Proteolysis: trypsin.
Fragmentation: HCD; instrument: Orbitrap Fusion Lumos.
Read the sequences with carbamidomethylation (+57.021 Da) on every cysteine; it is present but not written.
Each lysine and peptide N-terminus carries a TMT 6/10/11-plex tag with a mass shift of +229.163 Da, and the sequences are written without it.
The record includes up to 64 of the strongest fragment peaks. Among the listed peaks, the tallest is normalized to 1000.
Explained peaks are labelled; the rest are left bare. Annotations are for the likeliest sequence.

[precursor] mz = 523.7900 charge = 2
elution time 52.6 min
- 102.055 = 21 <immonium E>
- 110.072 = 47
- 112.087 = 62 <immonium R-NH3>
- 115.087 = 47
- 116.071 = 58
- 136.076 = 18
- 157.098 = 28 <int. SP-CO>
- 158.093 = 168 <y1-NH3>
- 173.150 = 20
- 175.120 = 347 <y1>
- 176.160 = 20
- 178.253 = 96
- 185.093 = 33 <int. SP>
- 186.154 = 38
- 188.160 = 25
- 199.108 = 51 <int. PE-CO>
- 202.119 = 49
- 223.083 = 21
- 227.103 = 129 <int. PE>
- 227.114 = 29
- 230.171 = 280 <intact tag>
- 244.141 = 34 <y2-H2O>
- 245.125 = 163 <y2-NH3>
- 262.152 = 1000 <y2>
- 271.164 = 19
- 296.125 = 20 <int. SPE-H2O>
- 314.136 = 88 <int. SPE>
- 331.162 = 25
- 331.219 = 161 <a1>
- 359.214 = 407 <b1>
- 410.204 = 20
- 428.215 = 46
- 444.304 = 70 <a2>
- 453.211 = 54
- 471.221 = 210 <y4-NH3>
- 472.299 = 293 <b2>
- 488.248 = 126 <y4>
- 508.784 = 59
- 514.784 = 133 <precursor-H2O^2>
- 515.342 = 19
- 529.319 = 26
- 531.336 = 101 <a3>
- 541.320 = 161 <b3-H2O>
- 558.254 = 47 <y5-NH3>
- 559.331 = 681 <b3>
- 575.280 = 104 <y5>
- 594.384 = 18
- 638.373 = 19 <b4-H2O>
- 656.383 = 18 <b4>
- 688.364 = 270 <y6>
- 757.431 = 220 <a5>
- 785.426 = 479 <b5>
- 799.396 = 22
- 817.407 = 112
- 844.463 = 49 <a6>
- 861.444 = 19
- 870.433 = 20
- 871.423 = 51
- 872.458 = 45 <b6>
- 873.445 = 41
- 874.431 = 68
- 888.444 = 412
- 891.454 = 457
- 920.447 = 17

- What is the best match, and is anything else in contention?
  ELSPESR
Certainty: 99%

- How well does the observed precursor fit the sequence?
  The calculated m/z is 523.7876, so the error is +4.6 ppm.

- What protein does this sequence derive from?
  Fumarate reductase/succinate dehydrogenase flavoprotein domain protein (Dhaf_0571, B8FUZ1), residues 110 to 116.

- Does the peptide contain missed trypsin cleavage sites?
  Zero.